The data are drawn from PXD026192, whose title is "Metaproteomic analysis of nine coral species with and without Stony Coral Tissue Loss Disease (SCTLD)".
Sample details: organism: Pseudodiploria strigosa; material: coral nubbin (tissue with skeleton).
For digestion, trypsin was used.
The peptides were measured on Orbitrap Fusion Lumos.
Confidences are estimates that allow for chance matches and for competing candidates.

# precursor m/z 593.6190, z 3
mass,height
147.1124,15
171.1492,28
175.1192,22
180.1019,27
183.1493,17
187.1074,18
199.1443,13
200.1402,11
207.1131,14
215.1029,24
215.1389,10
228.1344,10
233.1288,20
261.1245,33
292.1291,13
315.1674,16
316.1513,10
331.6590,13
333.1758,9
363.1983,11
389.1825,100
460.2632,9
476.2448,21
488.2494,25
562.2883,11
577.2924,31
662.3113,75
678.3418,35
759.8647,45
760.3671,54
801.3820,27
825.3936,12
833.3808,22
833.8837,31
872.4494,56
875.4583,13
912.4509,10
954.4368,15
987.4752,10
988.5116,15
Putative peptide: IM[+15.9949]TERGYSFTTTAER - very high, 99%
Formula: C75H119N21O27S
Error: +2.6 ppm
Matched intensity: 38%
Bonds covered: 8 of 14
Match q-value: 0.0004
Observed mass: 1777.835 Da
Order not shown by the fragments: T3-Y7, T12-E14
Peak assignments:
175.1192 y1
233.1288 a2
261.1245 b2
476.2448 y4
577.2924 y5
678.3418 y6
759.8647 y13 2+
760.3671 y13 2+ isotope
801.3820 y14-CH4SO 2+
833.3808 y14 2+
833.8837 y14 2+ isotope
912.4509 y8
954.4368 b8